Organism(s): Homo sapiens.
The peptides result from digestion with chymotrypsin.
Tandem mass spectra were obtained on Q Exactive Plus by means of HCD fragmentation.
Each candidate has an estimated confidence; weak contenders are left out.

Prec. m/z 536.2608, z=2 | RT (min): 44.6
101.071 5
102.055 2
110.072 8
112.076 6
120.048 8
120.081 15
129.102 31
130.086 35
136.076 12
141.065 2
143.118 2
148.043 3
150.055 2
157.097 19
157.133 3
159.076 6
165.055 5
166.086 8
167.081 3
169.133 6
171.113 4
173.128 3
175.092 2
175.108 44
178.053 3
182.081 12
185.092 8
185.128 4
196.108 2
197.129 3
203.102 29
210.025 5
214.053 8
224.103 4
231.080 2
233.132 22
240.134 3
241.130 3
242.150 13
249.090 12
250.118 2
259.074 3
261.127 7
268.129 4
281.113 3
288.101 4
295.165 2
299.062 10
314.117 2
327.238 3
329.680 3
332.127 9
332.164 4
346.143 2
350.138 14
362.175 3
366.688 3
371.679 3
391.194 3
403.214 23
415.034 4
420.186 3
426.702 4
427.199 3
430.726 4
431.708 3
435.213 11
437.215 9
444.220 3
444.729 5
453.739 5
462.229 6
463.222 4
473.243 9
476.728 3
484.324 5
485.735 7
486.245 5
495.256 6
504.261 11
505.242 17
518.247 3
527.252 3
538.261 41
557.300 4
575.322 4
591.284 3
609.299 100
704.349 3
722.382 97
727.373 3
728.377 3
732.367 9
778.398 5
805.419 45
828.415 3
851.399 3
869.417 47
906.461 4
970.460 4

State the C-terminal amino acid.
F = phenylalanine.

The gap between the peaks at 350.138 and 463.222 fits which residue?
The gap equals 113.084 and corresponds to leucine or isoleucine (L/I), which has a residue mass of 113.084.

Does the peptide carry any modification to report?
Yes, report oxidation on M3 and deamidation on N8.

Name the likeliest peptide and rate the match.
TTM[Oxidation]LATRN[Deamidated]F
Confidence: 0.99

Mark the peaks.
120.08 (immonium F), 157.13 (int. LA-CO), 166.09 (y1+), 175.11 (a2+), 185.09 (b2-H2O+), 185.13 (int. LA), 203.10 (b2+), 231.08 (int. TM[Oxidation]-H2O), 233.13 (int. M[Oxidation]L-CO), 249.09 (int. TM[Oxidation]), 261.13 (int. M[Oxidation]L), 281.11 (y2+), 332.13 (b3-H2O+), 332.16 (int. M[Oxidation]LA), 350.14 (b3+), 362.18 (int. TM[Oxidation]L), 403.21 (y7-CH4SO++), 420.19 (y3-NH3+), 426.70 (y7-NH3++), 435.21 (y7++), 437.22 (y3+), 444.22 (int. ATRN[Deamidated]), 453.74 (y8-CH4SO++), 463.22 (b4+), 476.73 (y8-H2O++), 485.74 (y8++), 504.26 (p-CH4SO++), 527.25 (p-H2O++), 538.26 (y4+), 591.28 (y5-H2O+), 609.30 (y5+), 722.38 (y6+), 805.42 (y7-CH4SO+), 851.40 (y7-H2O+), 869.42 (y7+), 906.46 (y8-CH4SO+), 970.46 (y8+)

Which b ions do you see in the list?
b2, b3 and b4.

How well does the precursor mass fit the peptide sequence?
The computed m/z is 536.2606; the error is therefore +0.4 ppm.

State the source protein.
Calcium/calmodulin-dependent protein kinase type II subunit beta (CAMK2B, Q13554), residues 306 to 314 (other genes whose proteins hold it: 2).

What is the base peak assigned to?
It is y5+ at m/z 609.299: the last 5 residues (ATRNF), charge 1+.